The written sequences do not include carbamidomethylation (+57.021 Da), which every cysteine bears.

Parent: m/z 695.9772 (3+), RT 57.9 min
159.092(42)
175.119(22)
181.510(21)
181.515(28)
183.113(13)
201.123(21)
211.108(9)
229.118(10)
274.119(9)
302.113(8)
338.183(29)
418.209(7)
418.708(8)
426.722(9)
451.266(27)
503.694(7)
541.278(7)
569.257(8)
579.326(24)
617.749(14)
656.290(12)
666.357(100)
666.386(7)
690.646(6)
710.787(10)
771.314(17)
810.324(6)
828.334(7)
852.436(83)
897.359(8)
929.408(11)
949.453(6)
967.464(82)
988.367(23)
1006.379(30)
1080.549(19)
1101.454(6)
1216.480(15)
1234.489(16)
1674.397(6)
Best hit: EVDKDSDGCLDWSQLYR
Est. probability: 99%
Modifications: only the fixed ones; Calculated mass: 2084.9109 Da; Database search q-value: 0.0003; Neutral mass: 2084.910 Da; Residues whose order the peaks leave open: E1-V2, D3-C9
Fragment matches: 159.09: immonium W, 175.12: y1+, 201.12: a2+, 211.11: b2-H2O+, 229.12: b2+, 274.12: internal WS, 302.11: internal DW, 338.18: y2+, 418.21: y6-NH3++, 426.72: y6++, 451.27: y3+, 503.69: b9++, 569.26: b5-H2O+, 579.33: y4+, 617.75: b11++, 656.29: b6-H2O+, 666.36: y5+, 710.79: b12++, 771.31: b7-H2O+, 828.33: b8-H2O+, 852.44: y6+, 929.41: y15++, 949.45: y7-H2O+, 967.46: y7+, 988.37: b9-H2O+, 1006.38: b9+, 1080.55: y8+, 1101.45: b10-H2O+, 1216.48: b11-H2O+, 1234.49: b11+

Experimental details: Organism: Chlamydomonas reinhardtii. Sample conditions: strain: CC-4422 (dhc1b-3, mt+); genotype: dhc1b-3 temperature-sensitive dynein-2 heavy chain mutant; material: cilia; treatment: 34 °C for 10 hours, in situ DSSO cross-linking; medium: Tris-acetate-phosphate (TAP); extract: DSSO cross-linked peptides, size exclusion chromatography fraction; fraction: SEC B12. The protease used was trypsin. Instrument used: Orbitrap Eclipse.